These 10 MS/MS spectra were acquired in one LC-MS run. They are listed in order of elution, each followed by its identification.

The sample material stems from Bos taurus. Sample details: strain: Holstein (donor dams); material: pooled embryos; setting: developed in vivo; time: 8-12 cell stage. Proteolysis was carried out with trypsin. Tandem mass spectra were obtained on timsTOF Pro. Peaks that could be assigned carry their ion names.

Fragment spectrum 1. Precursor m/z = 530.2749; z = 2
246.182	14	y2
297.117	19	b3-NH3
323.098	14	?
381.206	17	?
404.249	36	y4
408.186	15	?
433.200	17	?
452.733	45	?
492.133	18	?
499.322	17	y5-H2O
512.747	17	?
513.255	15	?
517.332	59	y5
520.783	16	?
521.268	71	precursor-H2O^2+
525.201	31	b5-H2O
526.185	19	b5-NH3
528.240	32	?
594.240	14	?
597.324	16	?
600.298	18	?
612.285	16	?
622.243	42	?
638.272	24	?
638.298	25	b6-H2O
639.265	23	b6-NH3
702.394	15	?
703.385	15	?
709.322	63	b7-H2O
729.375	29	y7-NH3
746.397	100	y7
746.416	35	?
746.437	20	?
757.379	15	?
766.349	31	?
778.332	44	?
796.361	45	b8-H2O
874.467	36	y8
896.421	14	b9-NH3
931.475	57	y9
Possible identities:
1. QGQDNLASVK (prob. 0.99)
Chemical formula: C43H74N14O17
Species: Bos taurus

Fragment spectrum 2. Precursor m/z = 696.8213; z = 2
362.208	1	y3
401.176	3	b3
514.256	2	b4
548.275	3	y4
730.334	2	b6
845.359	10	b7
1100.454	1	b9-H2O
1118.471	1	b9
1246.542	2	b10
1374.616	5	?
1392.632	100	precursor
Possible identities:
1. REDLSEDWSQK (prob. 0.99)
Chemical formula: C58H89N17O23
Species: Bos taurus

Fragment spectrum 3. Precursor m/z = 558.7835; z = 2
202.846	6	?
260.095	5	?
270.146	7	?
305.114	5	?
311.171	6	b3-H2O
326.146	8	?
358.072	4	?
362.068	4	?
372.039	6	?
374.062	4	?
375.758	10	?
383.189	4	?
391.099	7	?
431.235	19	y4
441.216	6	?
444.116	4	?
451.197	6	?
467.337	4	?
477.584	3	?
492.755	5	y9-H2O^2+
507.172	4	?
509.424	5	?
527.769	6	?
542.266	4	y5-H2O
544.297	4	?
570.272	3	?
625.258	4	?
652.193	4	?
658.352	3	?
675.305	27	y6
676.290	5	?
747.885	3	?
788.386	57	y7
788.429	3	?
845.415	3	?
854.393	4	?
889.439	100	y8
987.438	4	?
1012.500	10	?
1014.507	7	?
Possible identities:
1. NITLDEAGQR (prob. 0.90)
Chemical formula: C45H77N15O18
Species: Bos taurus

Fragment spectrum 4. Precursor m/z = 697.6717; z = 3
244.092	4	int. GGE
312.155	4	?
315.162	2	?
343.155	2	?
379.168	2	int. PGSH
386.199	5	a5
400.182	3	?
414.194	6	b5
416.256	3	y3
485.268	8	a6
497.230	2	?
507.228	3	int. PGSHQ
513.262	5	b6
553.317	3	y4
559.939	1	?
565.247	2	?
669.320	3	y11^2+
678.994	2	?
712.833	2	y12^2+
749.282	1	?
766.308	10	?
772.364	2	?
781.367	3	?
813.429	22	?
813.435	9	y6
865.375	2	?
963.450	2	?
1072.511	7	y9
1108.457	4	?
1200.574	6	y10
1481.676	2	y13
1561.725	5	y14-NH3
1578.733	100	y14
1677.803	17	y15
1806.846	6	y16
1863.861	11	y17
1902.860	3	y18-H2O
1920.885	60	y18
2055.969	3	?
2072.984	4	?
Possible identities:
1. GLGGEVPGSHQGSDPYHQLR (prob. 0.99)
Chemical formula: C89H135N29O30
Species: Bos taurus

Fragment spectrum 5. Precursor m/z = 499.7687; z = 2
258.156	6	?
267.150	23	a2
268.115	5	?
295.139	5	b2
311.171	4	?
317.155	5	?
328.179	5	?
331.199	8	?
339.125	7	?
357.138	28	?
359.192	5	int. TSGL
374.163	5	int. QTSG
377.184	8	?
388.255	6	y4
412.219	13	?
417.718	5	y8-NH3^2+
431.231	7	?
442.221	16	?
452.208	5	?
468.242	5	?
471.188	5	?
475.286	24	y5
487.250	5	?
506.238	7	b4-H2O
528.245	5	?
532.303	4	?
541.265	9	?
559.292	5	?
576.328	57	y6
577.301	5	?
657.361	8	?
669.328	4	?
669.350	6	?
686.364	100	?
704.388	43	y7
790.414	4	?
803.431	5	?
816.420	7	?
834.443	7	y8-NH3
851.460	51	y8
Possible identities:
1. FFQTSGLAK (prob. 0.99)
Chemical formula: C47H71N11O13
Species: Bos taurus

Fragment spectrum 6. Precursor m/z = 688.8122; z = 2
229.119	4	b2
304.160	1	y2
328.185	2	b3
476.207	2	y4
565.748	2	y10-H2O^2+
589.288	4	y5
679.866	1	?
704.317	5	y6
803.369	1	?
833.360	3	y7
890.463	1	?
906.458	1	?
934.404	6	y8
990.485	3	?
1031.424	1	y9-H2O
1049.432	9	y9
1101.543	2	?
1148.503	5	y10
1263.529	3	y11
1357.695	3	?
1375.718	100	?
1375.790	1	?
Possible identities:
1. IDVDTEDIGDER (prob. 0.99)
Chemical formula: C55H89N15O26
Species: Bos taurus

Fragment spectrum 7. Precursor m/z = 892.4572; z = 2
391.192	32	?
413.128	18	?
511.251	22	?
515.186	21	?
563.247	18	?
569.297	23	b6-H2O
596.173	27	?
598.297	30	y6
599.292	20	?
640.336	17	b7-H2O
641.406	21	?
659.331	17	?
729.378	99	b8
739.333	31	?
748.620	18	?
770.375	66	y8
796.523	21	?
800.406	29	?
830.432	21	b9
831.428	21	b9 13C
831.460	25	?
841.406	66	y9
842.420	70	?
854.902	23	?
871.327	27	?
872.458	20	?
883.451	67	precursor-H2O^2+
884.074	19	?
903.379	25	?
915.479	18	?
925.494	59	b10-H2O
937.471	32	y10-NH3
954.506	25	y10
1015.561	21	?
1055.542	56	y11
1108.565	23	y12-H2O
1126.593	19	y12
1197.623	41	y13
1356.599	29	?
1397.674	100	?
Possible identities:
1. VLSSAEAATIAATPDGGPR (prob. 0.90)
Chemical formula: C75H126N22O28
Species: Bos taurus

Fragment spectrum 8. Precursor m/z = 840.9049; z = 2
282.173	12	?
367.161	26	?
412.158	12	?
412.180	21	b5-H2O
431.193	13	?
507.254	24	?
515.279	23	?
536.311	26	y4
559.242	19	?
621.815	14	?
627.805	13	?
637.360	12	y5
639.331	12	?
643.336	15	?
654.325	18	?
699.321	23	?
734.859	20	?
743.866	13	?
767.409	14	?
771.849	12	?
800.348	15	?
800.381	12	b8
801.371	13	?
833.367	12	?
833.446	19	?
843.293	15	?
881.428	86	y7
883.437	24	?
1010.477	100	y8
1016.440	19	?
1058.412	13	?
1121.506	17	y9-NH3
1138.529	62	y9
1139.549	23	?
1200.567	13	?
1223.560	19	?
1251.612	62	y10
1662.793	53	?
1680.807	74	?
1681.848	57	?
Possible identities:
1. GGVSELQEDETFTLR (prob. 0.90)
Chemical formula: C71H113N19O28
Species: Bos taurus

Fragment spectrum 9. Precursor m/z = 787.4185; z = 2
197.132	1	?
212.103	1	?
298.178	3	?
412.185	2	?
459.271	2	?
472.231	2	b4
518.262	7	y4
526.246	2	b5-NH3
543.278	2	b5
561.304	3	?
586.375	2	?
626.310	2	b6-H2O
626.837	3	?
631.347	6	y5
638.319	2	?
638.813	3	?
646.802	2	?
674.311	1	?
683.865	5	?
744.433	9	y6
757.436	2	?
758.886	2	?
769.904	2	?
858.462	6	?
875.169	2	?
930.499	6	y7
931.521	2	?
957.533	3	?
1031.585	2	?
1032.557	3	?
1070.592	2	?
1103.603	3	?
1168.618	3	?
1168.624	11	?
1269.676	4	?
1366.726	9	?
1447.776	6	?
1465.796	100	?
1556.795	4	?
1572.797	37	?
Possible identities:
1. LQETATWLLSQQR (prob. 0.90)
Chemical formula: C69H112N20O22

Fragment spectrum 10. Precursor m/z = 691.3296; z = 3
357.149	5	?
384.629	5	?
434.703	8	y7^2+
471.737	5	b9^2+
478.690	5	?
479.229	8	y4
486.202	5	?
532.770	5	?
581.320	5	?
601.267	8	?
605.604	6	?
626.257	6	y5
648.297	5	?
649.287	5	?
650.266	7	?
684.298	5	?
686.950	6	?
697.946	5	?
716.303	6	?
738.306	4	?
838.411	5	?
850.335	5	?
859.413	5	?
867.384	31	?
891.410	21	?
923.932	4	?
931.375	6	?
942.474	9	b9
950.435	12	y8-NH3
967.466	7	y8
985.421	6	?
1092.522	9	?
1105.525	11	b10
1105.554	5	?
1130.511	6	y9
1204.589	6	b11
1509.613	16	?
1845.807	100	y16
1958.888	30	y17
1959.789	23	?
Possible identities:
1. LLGFSTHADYVLEM[Oxidation]NM[Oxidation]AK (prob. 0.90)
Chemical formula: C91H142N22O29S2
Species: Bos taurus